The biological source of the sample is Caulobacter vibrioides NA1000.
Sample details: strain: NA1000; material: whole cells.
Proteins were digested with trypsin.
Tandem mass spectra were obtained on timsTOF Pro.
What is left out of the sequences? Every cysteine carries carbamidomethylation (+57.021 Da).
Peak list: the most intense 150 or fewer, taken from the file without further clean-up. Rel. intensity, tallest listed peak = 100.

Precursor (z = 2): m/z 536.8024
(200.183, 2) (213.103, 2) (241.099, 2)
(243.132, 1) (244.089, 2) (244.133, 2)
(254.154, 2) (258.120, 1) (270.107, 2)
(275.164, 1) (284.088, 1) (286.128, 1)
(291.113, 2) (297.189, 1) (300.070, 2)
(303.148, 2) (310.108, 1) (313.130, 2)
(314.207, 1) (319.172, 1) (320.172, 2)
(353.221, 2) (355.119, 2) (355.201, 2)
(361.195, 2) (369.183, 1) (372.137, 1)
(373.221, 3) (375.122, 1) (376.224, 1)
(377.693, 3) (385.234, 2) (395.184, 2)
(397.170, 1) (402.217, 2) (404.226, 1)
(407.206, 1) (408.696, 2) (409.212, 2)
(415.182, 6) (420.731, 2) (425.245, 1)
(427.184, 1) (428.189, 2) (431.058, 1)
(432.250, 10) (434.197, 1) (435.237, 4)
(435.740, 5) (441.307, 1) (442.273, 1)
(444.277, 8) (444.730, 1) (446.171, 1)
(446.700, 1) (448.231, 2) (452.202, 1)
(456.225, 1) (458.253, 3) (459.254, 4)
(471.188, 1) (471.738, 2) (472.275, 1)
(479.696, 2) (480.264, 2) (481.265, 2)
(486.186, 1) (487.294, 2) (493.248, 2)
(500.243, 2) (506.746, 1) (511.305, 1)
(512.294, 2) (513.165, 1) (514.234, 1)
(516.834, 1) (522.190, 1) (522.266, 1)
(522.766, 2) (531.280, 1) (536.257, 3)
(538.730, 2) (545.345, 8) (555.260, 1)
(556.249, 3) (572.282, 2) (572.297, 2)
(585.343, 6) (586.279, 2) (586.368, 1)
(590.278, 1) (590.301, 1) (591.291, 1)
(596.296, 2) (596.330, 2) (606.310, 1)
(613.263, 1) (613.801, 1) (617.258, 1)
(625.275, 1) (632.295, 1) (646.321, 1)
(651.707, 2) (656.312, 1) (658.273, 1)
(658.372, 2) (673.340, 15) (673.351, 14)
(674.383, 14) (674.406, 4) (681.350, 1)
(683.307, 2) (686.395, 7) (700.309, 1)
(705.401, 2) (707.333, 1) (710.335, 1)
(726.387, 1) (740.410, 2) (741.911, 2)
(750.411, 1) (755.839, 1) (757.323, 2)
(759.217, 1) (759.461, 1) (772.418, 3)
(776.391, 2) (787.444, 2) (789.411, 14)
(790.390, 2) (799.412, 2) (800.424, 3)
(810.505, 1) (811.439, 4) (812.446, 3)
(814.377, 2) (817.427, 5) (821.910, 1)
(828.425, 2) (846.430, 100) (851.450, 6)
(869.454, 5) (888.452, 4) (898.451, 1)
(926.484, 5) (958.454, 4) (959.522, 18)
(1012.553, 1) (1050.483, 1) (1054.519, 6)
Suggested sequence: IIGDEILSGR (99%)
Theoretical neutral mass: 1071.5924 Da; Precursor mass error: -2.0 ppm; Intensity explained: 37%; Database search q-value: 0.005; From protein: Competence/damage-inducible protein CinA (CCNA_02756, A0A0H3CBF9); Location: 11-20; Peptide ends: one end was not made by the enzyme; Order taken from the database: S8-R10
Peak labels: 243.132 (EI internal) | 314.207 (ILS internal) | 319.172 (y3) | 415.182 (IGDE internal) | 432.250 (y4) | 480.264 (y9(2+)) | 545.345 (y5) | 674.383 (y6) | 789.411 (y7) | 828.425 (y8-18) | 846.430 (y8) | 959.522 (y9)